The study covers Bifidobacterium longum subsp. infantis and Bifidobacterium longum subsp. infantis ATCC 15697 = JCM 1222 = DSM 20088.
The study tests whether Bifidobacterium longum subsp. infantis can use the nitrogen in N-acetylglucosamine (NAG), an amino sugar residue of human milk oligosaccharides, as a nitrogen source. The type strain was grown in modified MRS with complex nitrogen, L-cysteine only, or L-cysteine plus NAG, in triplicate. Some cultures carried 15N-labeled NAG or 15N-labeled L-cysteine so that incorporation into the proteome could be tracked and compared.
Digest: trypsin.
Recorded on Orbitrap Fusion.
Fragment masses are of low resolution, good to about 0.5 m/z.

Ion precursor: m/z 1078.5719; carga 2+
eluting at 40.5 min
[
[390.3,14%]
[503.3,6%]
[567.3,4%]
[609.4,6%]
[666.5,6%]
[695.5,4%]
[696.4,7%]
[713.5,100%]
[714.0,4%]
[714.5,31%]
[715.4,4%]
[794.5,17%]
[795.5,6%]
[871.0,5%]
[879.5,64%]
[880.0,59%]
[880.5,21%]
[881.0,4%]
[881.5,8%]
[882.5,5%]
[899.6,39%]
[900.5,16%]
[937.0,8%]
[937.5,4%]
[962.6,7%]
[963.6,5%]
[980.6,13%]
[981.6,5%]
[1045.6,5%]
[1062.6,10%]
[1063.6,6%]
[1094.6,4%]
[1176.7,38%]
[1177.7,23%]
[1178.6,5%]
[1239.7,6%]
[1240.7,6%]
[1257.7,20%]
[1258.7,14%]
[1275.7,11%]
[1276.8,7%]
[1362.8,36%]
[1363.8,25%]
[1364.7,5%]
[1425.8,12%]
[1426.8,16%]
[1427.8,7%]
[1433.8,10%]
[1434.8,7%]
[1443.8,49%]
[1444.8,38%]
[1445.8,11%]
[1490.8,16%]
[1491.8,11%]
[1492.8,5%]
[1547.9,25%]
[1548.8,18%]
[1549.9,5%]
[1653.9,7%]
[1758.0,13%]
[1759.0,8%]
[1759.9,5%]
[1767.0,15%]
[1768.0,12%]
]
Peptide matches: {"LGIDPLGGASVNYWPLINEK": "near certain"}
Molecular formula: C100H154N24O29; Calculated mass: 2155.1314 Da; Error: -1.0 ppm; Explained intensity: 78%; Bonds covered: 13 of 19; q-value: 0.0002; From protein: Phosphoglucomutase, alpha-D-glucose phosphate-specific (Blon_2184, B7GN89); Position in protein: 237-256; Order not fixed by the main ion series: L1-I3, P5-L6, P15-L16, N18-K20
Peak identities: 390.3 is y3+, 503.3 is y4+, 609.4 is b6+, 666.5 is b7+, 696.4 is y6-NH3+, 713.5 is y6+, 794.5 is b9+, 795.5 is b9+ iso1, 879.5 is y16++, 899.6 is y7+, 900.5 is y7+ iso1, 937.0 is y17++, 962.6 is b11-H2O+, 980.6 is b11+, 981.6 is b11+ iso1, 1045.6 is y8-NH3+, 1062.6 is y8+, 1063.6 is y8+ iso1, 1094.6 is b12+, 1176.7 is y9+, 1177.7 is y9+ iso1, 1239.7 is b13-H2O+, 1257.7 is b13+, 1275.7 is y10+, 1276.8 is y10+ iso1, 1362.8 is y11+, 1363.8 is y11+ iso1, 1425.8 is b14-H2O+, 1426.8 is b14-NH3+, 1427.8 is b14-NH3+ iso1, 1433.8 is y12+, 1434.8 is y12+ iso1, 1443.8 is b14+, 1444.8 is b14+ iso1, 1490.8 is y13+, 1491.8 is y13+ iso1, 1547.9 is y14+, 1548.8 is y14+ iso1, 1653.9 is b16+, 1758.0 is y16+, 1759.0 is y16+ iso1, 1767.0 is b17+, 1768.0 is b17+ iso1